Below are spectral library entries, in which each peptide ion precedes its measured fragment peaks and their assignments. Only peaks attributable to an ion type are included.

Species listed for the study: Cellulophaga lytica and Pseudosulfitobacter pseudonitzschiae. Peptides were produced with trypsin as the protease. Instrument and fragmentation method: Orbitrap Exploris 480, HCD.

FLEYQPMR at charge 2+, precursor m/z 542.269
101.071 2 immonium Q
102.055 1 immonium E
120.081 60 immonium F
136.076 5 immonium Y
175.119 13 y1
215.139 3 internal LE-CO
233.165 59 a2
243.134 4 internal LE
261.160 21 b2
292.130 3 internal YQ
306.160 1 y2
385.203 1 y3-H2O
386.186 10 y3-NH3
390.202 7 b3
403.213 25 y3
421.172 1 internal EYQ
513.259 2 y4-H2O
514.246 4 y4-NH3
531.272 13 y4
694.335 47 y5
805.367 8 y6-H2O
823.377 100 y6
936.463 17 y7
Chance of being right: 99%

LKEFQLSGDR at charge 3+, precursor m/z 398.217
101.071 5 immonium Q
102.055 4 immonium E
120.081 58 immonium F
158.093 4 y1-NH3
175.119 20 y1
242.187 6 b2
273.119 4 y2-NH3
315.169 8 b5-NH3++
347.168 26 y3
353.220 5 b3-H2O
371.228 8 b3
417.175 5 y4-NH3
434.200 100 y4
531.768 5 y9-NH3++
540.279 6 y9++
547.283 34 y5
629.329 5 b5-NH3
646.362 8 b5
658.319 5 y6-NH3
Chance of being right: 99%

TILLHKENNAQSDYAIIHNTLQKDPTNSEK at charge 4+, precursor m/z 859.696
101.071 8 immonium Q
110.071 12 immonium H
129.102 9 y1-H2O
147.113 7 y1
187.144 100 a2
215.139 55 b2
328.224 35 b3
559.306 7 b10-NH3++
567.817 16 b10++
623.336 10 b11-NH3++
631.847 18 b11++
675.333 74 y6
687.848 7 y12++
732.878 16 b13++
756.377 21 y13++
790.356 17 y7
806.163 14 y28++++
806.410 23 y28++++ M+1
812.918 24 y14++
814.410 7 b14++
841.416 7 b15-NH3++
849.932 9 b15++
855.197 9 precursor-H2O++++
855.441 36 precursor-NH3++++
855.692 37 precursor-NH3++++ M+1
869.463 20 y15++
904.978 28 y16++
918.456 13 y8
921.150 10 b24+++
953.473 13 y25+++
986.512 27 y17++
999.159 35 y26+++
1036.854 24 y27+++
1044.028 24 y18++
1046.520 10 y9
1074.549 42 y28+++
1079.030 10 y19-NH3++
1087.548 72 y19++
1134.617 11 b10
1142.579 6 y10-NH3
1143.065 18 y20-NH3++
1151.574 29 y20++
1159.595 6 y10
1187.099 10 y21++
1260.641 8 y11
1374.689 8 y12
Chance of being right: 99%